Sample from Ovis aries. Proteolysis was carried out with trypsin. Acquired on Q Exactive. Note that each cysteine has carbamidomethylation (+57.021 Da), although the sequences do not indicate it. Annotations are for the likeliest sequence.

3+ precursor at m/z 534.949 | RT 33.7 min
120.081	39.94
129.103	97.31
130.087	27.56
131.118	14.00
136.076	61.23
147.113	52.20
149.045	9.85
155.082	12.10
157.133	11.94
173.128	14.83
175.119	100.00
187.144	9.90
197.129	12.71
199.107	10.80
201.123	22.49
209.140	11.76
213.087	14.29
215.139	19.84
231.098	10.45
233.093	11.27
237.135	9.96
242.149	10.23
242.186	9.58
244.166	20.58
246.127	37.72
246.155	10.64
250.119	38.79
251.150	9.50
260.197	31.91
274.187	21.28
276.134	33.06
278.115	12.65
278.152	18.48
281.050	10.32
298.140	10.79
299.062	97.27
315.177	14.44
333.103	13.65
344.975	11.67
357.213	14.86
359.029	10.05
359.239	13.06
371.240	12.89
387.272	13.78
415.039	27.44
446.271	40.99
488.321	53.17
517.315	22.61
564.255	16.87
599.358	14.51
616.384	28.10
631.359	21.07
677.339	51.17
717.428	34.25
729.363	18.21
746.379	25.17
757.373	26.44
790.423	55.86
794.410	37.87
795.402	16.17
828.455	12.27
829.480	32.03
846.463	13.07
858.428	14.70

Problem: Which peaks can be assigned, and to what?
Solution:
y1 175.12
y2 274.19
y3 387.27
y4 488.32
y5 616.38
y6 717.43
y7 846.46
b2 242.19
b3 357.21
b7 757.37
y5-NH3 599.36
y7-H2O 828.46
y13-NH3++ 729.36

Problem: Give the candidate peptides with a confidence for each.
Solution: KLDPSSEETQTLVR
Confidence: 99%

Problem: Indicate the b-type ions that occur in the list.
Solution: b2, b3 and b7.

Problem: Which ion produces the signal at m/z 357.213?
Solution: The identity of the m/z 357.213 peak is b3: the first 3 residues (KLD), charge 1+.

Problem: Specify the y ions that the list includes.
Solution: y1, y2, y3, y4, y5, y6 and y7.